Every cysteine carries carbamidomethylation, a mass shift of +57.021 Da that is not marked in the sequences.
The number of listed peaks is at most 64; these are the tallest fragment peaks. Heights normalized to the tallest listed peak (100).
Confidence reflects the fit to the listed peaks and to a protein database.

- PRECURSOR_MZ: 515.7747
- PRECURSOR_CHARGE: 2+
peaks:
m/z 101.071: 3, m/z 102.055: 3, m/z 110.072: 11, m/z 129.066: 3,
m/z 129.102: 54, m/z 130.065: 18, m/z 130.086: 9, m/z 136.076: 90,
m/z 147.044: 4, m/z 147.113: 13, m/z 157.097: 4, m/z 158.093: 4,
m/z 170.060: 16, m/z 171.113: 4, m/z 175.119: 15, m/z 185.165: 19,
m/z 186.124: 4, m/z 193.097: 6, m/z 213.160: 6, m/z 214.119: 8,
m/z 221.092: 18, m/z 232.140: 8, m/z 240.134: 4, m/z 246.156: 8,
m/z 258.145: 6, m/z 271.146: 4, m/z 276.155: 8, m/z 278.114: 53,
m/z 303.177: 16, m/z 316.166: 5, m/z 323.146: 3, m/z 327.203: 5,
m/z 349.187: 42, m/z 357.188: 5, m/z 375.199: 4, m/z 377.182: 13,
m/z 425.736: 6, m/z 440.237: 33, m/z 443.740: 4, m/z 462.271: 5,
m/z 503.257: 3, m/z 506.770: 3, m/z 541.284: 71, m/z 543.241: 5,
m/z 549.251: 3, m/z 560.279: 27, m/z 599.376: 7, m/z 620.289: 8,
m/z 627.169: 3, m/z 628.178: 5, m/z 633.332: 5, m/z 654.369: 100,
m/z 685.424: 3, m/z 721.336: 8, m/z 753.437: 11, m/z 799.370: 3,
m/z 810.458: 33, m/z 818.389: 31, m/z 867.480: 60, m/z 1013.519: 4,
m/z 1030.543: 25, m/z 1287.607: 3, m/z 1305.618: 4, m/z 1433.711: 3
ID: YGGVLTHAGR [0.99]
Molecular formula: C45H71N15O13 | Theoretical neutral mass: 1029.5356 Da | Precursor error: -0.7 ppm | Intensity explained: 74% | Bond coverage: 9 of 9 | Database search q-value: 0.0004 | Neutral mass: 1029.535 Da
Assigned peaks:
ion	m/z
int AG-CO	101.071
imm. H	110.072
int AG	129.066
int GV-CO	129.102
imm. Y	136.076
int GV	157.097
y1-NH3+	158.093
y1+	175.119
int VL-CO	185.165
a2+	193.097
int VL	213.160
int GGV	214.119
b2+	221.092
y2+	232.140
y5++	271.146
b3+	278.114
y3+	303.177
int GGVL	327.203
a4+	349.187
b4+	377.182
y4+	440.237
precursor-H2O++	506.770
y5+	541.284
y6+	654.369
y7+	753.437
y8+	810.458
y9+	867.480
precursor+	1030.543

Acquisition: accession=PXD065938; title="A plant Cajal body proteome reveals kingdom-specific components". Sample organism: Nicotiana benthamiana. Proteins were cut into peptides with trypsin. Fragments with a clear isotope pattern were recalculated as singly charged ions.